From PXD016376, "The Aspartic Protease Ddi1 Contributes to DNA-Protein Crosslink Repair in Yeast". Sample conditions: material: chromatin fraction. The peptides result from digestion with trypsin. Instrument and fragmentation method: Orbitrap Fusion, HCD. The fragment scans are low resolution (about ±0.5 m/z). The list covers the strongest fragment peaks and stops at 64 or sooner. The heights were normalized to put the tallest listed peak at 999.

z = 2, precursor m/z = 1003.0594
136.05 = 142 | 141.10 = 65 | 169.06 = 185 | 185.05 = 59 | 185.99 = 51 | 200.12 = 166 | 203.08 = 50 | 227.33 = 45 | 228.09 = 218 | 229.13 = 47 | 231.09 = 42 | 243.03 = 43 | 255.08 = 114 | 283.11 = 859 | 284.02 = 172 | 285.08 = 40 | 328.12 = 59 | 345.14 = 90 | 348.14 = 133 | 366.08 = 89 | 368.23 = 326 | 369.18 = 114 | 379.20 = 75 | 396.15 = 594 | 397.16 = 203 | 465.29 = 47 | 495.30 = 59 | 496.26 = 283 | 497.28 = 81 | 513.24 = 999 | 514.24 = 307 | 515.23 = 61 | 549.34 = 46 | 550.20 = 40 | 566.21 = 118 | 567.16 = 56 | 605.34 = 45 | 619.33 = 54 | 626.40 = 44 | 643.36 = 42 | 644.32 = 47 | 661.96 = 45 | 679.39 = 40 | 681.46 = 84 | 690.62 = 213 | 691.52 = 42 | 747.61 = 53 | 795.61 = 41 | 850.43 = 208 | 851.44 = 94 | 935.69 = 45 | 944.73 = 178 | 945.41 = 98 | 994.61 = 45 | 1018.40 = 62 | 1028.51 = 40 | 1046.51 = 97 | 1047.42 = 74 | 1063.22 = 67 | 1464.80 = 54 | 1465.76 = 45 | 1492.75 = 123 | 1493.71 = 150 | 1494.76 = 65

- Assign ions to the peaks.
  231.09 → y2
345.14 → y3
513.24 → y5
626.40 → y6
203.08 → b2
366.08 → b3
465.29 → b4
566.21 → b5
850.43 → b7
1046.51 → b9
605.34 → b10 2+
1492.75 → b13
944.73 → b17 2+
328.12 → y3-NH3
495.30 → y5-H2O
496.26 → y5-NH3
185.05 → b2-H2O
348.14 → b3-H2O
1028.51 → b9-H2O
681.46 → b12-H2O 2+
1464.80 → a13
136.05 → imm. Y
497.28 → y5-NH3 isotope
514.24 → y5 isotope
567.16 → b5 isotope
851.44 → b7 isotope
1047.42 → b9 isotope

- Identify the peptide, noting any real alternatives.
  TTYVTQRPVYLGLPANLV - secure